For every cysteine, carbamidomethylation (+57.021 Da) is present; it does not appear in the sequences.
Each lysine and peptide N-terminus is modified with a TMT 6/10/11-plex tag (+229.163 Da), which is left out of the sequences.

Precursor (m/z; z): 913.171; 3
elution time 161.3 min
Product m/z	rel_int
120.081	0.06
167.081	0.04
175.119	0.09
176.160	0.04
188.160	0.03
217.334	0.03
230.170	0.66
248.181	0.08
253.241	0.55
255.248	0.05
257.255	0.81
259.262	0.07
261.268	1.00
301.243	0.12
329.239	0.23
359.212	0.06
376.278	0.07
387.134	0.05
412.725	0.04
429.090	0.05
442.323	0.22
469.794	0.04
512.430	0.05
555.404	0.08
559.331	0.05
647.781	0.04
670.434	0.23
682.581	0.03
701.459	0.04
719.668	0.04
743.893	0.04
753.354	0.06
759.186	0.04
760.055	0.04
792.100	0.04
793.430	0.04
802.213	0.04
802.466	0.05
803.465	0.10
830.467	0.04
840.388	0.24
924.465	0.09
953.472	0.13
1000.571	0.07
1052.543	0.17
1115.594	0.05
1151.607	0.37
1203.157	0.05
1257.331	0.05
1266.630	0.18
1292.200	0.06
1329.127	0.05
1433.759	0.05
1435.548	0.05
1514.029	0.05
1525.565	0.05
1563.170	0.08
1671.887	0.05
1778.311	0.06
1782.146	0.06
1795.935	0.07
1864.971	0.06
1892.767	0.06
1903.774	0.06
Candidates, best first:
* VLIDCLGNKDVVISTTGMTSR: 0.99
Chemical formula: C111[13C]8H207N29[15N]2O37S2 | Theoretical neutral mass: 2736.4920 Da | Residues whose order the peaks leave open: L6-G7, N8-K9, T15-S20
Identified fragments: 175.12 is y1, 753.35 is y7, 840.39 is y8, 953.47 is y9, 1052.54 is y10, 1151.61 is y11, 1266.63 is y12, 329.24 is b1, 442.32 is b2, 555.40 is b3, 670.43 is b4, 830.47 is b5, 1000.57 is b7, 301.24 is a1, 802.47 is a5, 230.17 is cleaved tag

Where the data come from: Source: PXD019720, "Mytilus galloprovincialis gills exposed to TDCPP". This one is from Mytilus galloprovincialis. Experimental condition: run type: fraction series; material: gills; mixed conditions: control, solvent control (acetone) and TDCPP 10 µg/L at 7 and 28 days; extract: high pH reversed-phase peptide fraction; fraction: fraction 7. Proteolytic enzyme: trypsin. Mass spectrometer used: LTQ Orbitrap Elite.